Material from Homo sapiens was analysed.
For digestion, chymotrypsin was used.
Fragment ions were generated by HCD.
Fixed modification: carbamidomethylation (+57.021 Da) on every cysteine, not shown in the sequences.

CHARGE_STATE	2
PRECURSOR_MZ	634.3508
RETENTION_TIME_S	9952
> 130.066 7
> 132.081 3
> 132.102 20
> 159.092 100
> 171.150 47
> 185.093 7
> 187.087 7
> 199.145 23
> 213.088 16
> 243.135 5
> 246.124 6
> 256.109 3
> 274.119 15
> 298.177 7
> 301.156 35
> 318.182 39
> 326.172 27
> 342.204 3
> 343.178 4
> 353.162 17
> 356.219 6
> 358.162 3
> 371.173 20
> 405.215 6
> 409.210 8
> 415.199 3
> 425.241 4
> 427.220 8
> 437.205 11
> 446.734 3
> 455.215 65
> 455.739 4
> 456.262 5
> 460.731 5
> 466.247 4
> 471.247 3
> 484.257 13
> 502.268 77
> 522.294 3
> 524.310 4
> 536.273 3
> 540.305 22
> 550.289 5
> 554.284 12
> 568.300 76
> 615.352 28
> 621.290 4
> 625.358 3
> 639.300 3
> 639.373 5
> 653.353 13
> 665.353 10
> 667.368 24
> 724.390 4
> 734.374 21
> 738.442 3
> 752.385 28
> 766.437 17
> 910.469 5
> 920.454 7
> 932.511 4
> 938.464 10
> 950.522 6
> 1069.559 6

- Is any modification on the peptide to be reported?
  No modification to report.

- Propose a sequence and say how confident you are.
  VVPDLELPSWL
Conf.: near certain

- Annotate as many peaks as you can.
  132.102 [y1] | 318.182 [y2] | 405.215 [y3] | 502.268 [y4] | 615.352 [y5] | 1069.559 [y9] | 199.145 [b2] | 524.310 [b5] | 653.353 [b6] | 766.437 [b7] | 950.522 [b9] | 484.257 [y4-H2O] | 932.511 [b9-H2O] | 171.150 [a2] | 625.358 [a6] | 738.442 [a7] | 185.093 [internal-PS] | 213.088 [internal-PD] | 243.135 [internal-LE] | 246.124 [internal-SW-CO] | 256.109 [internal-SW-H2O] | 274.119 [internal-SW] | 298.177 [internal-LPS] | 326.172 [internal-PDL] | 353.162 [internal-PSW-H2O] | 356.219 [internal-LEL] | 358.162 [internal-DLE] | 371.173 [internal-PSW] | 425.241 [internal-VPDL] | 427.220 [internal-ELPS] | 455.215 [internal-PDLE] | 471.247 [internal-DLEL] | 568.300 [internal-PDLEL] | 665.353 [internal-PDLELP] | 159.092 [imm(W)]

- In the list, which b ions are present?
  b2, b5, b6, b7 and b9.

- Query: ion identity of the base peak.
  m/z 159.092 is labelled imm(W), which refers to the immonium ion of tryptophan.

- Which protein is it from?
  Ganglioside GM2 activator (GM2A, P17900), residues 153 to 163.